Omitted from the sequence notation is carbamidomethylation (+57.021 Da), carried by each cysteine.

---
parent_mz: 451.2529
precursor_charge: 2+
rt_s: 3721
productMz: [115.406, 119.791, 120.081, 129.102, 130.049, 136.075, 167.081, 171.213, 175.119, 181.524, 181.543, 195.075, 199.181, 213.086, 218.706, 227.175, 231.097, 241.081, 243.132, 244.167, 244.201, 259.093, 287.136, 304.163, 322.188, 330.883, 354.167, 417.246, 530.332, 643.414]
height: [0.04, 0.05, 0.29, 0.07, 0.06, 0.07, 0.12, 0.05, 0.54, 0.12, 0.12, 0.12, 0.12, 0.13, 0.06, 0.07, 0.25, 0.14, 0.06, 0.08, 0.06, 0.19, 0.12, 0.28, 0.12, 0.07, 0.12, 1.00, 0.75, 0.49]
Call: EELLLER (0.95)
Modified residues: none; Formula: C39H68N10O14; Monoisotopic mass: 900.4916 Da; Error: -0.4 ppm; Bonds covered: 5 of 6; Termini: one end was not made by the enzyme; Residues the ladder does not order: none
Peak labels: [(175.119, "y1"), (199.181, "internal-LL-CO"), (227.175, "internal-LL"), (231.097, "a2"), (241.081, "b2-H2O"), (243.132, "internal-EL"), (259.093, "b2"), (287.136, "y2-NH3"), (304.163, "y2"), (354.167, "b3-H2O"), (417.246, "y3"), (530.332, "y4"), (643.414, "y5")]

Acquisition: The sample originates from Mus musculus. The sample: material: liver extracellular matrix scaffold; genotype: wild type (Mfap2+/+ littermate); treatment: carbon tetrachloride (CCl4) injection; time: 8 weeks of CCl4; extract: decellularized insoluble matrix, in-solution digest. Digestion of the proteins employed trypsin. Instrument: LTQ Orbitrap Elite; fragmentation: HCD.